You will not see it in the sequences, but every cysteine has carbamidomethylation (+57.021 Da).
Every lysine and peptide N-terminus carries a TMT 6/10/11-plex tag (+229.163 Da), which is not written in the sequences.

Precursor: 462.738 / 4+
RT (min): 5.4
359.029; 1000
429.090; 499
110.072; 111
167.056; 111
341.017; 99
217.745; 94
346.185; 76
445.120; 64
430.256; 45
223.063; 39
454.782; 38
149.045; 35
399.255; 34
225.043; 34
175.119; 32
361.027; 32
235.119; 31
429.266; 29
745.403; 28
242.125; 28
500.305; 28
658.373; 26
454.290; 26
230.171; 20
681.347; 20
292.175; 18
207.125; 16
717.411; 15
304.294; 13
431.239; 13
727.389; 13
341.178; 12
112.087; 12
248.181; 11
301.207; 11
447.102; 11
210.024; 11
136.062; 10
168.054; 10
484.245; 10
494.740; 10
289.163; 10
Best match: AQATGSPHTSPTHGGGR
Confidence: 0.99
Modified residues: only the fixed ones | Molecular formula: C73[13C]4H123N26[15N]O26 | Monoisotopic mass: 1846.9237 Da | Matched intensity: 17% | Backbone bonds with an ion: 10 of 16 | Observed mass: 1846.923 Da | Residues the ladder does not order: T4-G5, P7-S10, P11-T12
Marked peaks:
359.029; 1000 <?>
429.090; 499 <?>
110.072; 111 <imm H>
167.056; 111 <?>
341.017; 99 <?>
217.745; 94 <?>
346.185; 76 <y4>
445.120; 64 <?>
430.256; 45 <?>
223.063; 39 <?>
454.782; 38 <?>
149.045; 35 <?>
399.255; 34 <?>
225.043; 34 <?>
175.119; 32 <y1>
361.027; 32 <?>
235.119; 31 <?>
429.266; 29 <b2>
745.403; 28 <b6>
242.125; 28 <y5^2>
500.305; 28 <b3>
658.373; 26 <b5>
454.290; 26 <?>
230.171; 20 <whole tag>
681.347; 20 <y7>
292.175; 18 <?>
207.125; 16 <?>
717.411; 15 <a6>
304.294; 13 <?>
431.239; 13 <?>
727.389; 13 <b6-18>
341.178; 12 <y7^2>
112.087; 12 <imm R-17>
248.181; 11 <?>
301.207; 11 <b1>
447.102; 11 <?>
210.024; 11 <?>
136.062; 10 <?>
168.054; 10 <?>
484.245; 10 <?>
494.740; 10 <y10-18^2>
289.163; 10 <y3>

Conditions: The sample was sourced from Rattus norvegicus. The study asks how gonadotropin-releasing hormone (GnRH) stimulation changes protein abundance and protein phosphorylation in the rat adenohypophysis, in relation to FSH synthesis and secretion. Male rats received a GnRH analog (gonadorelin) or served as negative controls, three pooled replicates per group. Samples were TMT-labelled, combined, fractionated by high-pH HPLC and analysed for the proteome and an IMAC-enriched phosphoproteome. Experimental condition: material: adenohypophysis; multiplexed conditions: negative control and GnRH (gonadorelin) treated. The proteins were cleaved with trypsin. Peptides were fragmented with HCD and the spectra were recorded on Q Exactive HF.